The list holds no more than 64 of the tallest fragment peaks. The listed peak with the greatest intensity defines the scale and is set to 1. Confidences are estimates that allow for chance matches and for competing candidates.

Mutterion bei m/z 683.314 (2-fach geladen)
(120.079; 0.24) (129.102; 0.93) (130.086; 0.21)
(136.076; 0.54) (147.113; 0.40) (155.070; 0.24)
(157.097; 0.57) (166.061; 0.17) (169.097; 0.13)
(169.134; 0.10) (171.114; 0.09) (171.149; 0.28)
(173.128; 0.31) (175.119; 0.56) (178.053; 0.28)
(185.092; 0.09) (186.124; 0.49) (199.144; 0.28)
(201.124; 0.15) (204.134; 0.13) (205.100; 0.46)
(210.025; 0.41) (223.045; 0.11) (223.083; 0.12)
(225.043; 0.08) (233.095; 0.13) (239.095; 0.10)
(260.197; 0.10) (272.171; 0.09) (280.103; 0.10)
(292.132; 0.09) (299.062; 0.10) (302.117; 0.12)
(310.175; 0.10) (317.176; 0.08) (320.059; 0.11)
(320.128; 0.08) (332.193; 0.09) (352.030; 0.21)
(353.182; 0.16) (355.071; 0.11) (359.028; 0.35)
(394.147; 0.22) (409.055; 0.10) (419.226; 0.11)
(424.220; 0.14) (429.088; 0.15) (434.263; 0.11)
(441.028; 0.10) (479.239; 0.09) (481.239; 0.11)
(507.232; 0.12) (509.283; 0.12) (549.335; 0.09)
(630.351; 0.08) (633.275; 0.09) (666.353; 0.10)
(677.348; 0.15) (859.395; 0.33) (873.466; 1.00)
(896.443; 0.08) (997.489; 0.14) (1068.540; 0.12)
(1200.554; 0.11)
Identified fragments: 120.079 -> imm(F); 129.102 -> y1-H2O; 130.086 -> y1-NH3; 136.076 -> imm(Y); 147.113 -> y1; 166.061 -> b1; 223.083 -> b2; 280.103 -> b3; 310.175 -> y2; 394.147 -> b4; 424.220 -> y3; 479.239 -> a5; 481.239 -> y4; 507.232 -> b5; 633.275 -> b7-H2O; 859.395 -> y8; 1200.554 -> y12
Peptide call: [Formyl]-HGGNIGSFSGNYK [85%]
Cleavages seen: 9 of 12; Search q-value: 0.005; Species: Candidatus Methylomirabilis; Neutral mass: 1364.613 Da; Stretches of unproven order: G6-S9

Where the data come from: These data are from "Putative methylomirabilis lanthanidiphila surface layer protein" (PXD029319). The sample was sourced from Candidatus Methylomirabilis lanthanidiphila. Conditions of this sample: material: enriched S-layer patches from bioreactor enrichment culture; medium: nitrite mineral medium with methane; extract: S-layer enrichment (SDS boiling, ultracentrifugation). The peptides result from digestion with trypsin. The peptides were measured on Q Exactive.